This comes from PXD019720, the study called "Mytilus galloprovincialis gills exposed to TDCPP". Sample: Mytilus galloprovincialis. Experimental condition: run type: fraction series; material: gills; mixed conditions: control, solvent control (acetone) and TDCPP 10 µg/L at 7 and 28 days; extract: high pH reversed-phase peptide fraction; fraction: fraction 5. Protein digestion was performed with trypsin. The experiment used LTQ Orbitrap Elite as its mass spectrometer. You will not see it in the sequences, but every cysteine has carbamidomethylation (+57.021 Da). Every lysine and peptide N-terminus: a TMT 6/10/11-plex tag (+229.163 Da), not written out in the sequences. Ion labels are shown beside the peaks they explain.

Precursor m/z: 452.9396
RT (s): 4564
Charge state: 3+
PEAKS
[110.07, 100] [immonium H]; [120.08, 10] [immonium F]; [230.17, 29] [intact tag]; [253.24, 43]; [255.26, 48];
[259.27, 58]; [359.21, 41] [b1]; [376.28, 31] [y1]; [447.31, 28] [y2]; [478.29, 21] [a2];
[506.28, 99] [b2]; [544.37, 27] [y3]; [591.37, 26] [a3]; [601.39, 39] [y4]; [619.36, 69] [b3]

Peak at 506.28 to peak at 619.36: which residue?
The two peaks differ by 113.08; this matches leucine or isoleucine (L/I), residue mass 113.08.

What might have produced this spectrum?
EFIHGPAK
ID confidence: secure, 99%

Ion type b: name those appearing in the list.
b1, b2 and b3.

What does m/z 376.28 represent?
m/z 376.28: y1, the last residue (K), charge 1+.

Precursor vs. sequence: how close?
The error is +0.2 ppm, given a calculated m/z of 452.9395.